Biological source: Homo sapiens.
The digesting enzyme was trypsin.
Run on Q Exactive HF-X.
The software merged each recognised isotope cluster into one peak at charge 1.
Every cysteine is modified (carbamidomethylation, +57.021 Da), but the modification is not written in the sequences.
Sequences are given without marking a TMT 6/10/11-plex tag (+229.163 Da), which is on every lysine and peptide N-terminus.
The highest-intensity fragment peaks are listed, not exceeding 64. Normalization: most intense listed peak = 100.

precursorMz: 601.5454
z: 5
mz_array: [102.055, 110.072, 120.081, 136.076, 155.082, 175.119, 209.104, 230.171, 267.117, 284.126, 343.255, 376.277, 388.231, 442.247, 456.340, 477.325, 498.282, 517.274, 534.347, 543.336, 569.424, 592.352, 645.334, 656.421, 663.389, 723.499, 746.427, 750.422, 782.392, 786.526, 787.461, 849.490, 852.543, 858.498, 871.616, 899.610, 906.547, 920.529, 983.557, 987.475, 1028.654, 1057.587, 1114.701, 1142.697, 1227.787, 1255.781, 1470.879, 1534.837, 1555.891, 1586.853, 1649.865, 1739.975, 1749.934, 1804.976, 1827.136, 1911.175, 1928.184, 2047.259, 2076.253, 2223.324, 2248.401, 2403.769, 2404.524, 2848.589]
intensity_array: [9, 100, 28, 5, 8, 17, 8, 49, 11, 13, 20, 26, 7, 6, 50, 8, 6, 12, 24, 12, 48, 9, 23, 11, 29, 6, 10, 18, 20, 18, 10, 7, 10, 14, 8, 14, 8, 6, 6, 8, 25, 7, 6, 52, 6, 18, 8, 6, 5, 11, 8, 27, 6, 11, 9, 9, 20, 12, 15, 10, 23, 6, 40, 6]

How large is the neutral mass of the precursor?
Subtract 1.00728 from the m/z and multiply the result by 5: 3002.691 Da.

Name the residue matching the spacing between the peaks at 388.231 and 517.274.
The match is glutamate (E): gap 129.043, residue mass 129.043.

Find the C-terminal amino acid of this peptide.
That is arginine (R).

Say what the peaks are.
102.055 is immonium E | 110.072 is immonium H | 120.081 is immonium F | 175.119 is y1 | 230.171 is tag ion | 388.231 is y3 | 517.274 is y4 | 645.334 is y5 | 782.392 is y6 | 786.526 is b3 | 871.616 is a4 | 899.610 is b4 | 1028.654 is b5 | 1114.701 is a6 | 1142.697 is b6 | 1227.787 is a7 | 1255.781 is b7 | 1534.837 is y10 | 1649.865 is y11 | 1827.136 is b10 | 1928.184 is b11

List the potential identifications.
* AKQIENIVDKTFFHQENVR [firm, 99%]

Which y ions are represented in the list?
y1, y3, y4, y5, y6, y10 and y11.

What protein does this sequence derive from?
Large subunit GTPase 1 homolog (LSG1, Q9H089), residues 585 to 603.